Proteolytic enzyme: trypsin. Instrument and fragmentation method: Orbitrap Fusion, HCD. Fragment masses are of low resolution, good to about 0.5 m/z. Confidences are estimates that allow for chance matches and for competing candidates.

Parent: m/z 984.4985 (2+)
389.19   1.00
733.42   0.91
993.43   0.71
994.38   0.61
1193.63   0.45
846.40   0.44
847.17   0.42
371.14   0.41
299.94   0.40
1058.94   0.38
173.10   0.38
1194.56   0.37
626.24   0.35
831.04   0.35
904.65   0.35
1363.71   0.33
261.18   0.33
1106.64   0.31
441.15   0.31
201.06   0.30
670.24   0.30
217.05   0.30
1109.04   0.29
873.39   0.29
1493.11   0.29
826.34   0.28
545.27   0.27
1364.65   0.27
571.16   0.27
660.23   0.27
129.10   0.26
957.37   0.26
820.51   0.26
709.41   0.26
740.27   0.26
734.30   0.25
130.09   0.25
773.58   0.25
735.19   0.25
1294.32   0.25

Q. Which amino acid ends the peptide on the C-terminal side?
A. Lysine [K].

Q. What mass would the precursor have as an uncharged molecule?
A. 1966.982 Da = 2 × (m/z − 1.00728).

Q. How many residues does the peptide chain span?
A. 19 residues in total.

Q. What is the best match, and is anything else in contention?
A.
1) TDTASEGLSIFIGNLNSTK (0.99)

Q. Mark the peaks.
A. 389.19 -> b4, 733.42 -> y7, 993.43 -> y9, 1193.63 -> y11, 846.40 -> y8, 371.14 -> b4-H2O, 1194.56 -> y11 iso1, 1363.71 -> y13, 1106.64 -> y10, 217.05 -> b2, 826.34 -> y16^2, 545.27 -> y5-NH3, 1364.65 -> y13 iso1, 129.10 -> y1-H2O, 957.37 -> b10-H2O, 734.30 -> y7 iso1

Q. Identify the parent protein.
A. Nucleolin (ncl, P20397), residues 226 to 244.

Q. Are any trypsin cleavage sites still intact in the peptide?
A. It has none.

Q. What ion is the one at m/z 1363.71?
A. That peak, m/z 1363.71, is y13: the last 13 residues (GLSIFIGNLNSTK), charge 1+.